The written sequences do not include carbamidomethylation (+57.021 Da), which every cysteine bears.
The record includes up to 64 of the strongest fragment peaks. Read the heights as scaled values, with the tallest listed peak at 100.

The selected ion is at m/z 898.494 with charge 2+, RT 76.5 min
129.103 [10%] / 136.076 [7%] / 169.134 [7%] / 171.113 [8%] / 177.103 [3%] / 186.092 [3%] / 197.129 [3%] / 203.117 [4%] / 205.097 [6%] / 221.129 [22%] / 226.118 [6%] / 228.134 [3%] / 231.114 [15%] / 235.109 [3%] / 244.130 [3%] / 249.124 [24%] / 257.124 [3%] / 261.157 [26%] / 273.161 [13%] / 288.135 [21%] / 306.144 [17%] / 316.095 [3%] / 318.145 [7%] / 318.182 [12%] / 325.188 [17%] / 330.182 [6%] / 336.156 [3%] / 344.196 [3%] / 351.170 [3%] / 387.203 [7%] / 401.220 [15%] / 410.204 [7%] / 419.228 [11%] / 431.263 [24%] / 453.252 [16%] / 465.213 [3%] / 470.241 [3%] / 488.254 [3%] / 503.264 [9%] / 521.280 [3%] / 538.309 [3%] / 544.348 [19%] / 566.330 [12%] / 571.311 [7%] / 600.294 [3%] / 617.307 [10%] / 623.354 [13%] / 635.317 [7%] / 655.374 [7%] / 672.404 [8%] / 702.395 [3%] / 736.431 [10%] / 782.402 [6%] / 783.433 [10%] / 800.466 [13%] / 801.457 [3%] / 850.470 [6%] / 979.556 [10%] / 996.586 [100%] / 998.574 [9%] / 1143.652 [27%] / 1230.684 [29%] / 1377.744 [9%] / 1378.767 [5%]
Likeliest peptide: LGFTFSFPVQQLGINK
Posterior probability: 99%
Molecular formula: C86H130N20O22
Monoisotopic mass: 1794.9669 Da
Explained intensity: 77%
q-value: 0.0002
Protein: glucokinase (SMACR_01265, A0A8S8ZXR2)
Organism: Sordaria macrospora
Precursor neutral mass: 1794.973 Da
Residues whose order the peaks leave open: L1-G2, P8-V9, G13-I14, N15-K16
What each peak is: y1-H2O (129.103), internal PV-CO (169.134), b2 (171.113), internal GF-CO (177.103), internal PV (197.129), internal GF (205.097), internal FT-CO (221.129), internal VQ (228.134), internal FT-H2O (231.114), internal FS (235.109), y2-NH3 (244.130), internal FT (249.124), internal QQ (257.124), y2 (261.157), internal GFT-H2O (288.135), internal GFT (306.144), internal TFS-H2O (318.145), b3 (318.182), internal PVQ (325.188), internal TFS (336.156), internal FPV (344.196), b4-H2O (401.220), b4 (419.228), y4 (431.263), y5 (544.348), internal PVQQL (566.330), internal PVQQLG (623.354), b6-H2O (635.317), y6-NH3 (655.374), y6 (672.404), y7-NH3 (783.433), y7 (800.466), y9-NH3 (979.556), y9 (996.586), y10 (1143.652), y11 (1230.684), y12 (1377.744)

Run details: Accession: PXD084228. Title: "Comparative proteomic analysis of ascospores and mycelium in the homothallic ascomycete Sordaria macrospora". The sample analysed here came from Sordaria macrospora. The study compares the proteomes of wild-type Sordaria macrospora sexual spores (ascospores) and vegetative mycelium to understand spore stress resistance. Three biological replicates per stage were analysed by label-free quantitative LC-MS after gel fractionation of each sample. Mycelium (liquid SWG, 4 days) or ascospores (solid SWG, 9-12 days) ground in liquid nitrogen, lysed; 12% SDS-PAGE lanes cut into 6 slices, in-gel digestion, C18 STAGE tips; nanoLC C18 on Q Exactive HF, data-dependent top-10 HCD. Proteins were proteolysed with trypsin. Fragmentation was carried out by HCD, with Q Exactive HF as the instrument.